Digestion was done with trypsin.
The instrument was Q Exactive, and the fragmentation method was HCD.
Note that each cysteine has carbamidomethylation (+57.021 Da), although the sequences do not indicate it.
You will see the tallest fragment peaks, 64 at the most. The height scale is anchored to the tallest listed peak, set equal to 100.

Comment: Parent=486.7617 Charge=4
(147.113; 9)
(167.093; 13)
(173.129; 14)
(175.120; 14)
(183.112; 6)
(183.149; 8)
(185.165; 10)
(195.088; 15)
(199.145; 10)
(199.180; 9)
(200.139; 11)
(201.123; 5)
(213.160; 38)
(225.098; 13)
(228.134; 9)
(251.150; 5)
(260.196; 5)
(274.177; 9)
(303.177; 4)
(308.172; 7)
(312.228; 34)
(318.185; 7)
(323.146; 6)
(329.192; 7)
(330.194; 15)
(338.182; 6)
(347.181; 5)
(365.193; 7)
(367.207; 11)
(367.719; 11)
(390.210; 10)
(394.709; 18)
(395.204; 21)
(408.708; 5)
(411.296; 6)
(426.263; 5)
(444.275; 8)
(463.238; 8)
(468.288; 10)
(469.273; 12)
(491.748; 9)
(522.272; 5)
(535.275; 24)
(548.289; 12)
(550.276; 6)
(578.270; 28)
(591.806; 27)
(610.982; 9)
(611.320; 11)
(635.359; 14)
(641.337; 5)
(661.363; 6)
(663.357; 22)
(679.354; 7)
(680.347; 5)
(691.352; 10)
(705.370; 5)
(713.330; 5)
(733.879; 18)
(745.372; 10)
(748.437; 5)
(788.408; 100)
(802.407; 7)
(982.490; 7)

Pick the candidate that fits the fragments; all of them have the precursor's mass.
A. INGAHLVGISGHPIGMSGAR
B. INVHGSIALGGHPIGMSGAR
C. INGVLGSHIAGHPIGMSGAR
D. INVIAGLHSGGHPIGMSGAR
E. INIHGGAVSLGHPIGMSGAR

E = INIHGGAVSLGHPIGMSGAR. Ion matches (b and y): 13 for A, 13 for B, 12 for C, 13 for D and 20 for E.

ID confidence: 99%
Fragment annotation: 167.093 -> HG-CO internal; 173.129 -> SL-CO internal; 175.120 -> y1; 183.112 -> SL-H2O internal; 195.088 -> HG internal; 200.139 -> a2; 201.123 -> SL internal; 228.134 -> b2; 251.150 -> IH internal; 303.177 -> y3; 308.172 -> IHG internal; 323.146 -> HGGA internal; 365.193 -> NIH internal; 390.210 -> y4; 394.709 -> y8^2+; 395.204 -> SLGH internal; 463.238 -> y9^2+; 491.748 -> y10^2+; 535.275 -> y17^3+; 548.289 -> y11^2+; 578.270 -> y6; 591.806 -> y12^2+; 610.982 -> y19^3+; 611.320 -> y19^3+ M+1; 635.359 -> a7; 641.337 -> y13^2+; 663.357 -> b7; 691.352 -> y7; 705.370 -> y15^2+; 733.879 -> y16^2+; 788.408 -> y8; 802.407 -> y17^2+; 982.490 -> y10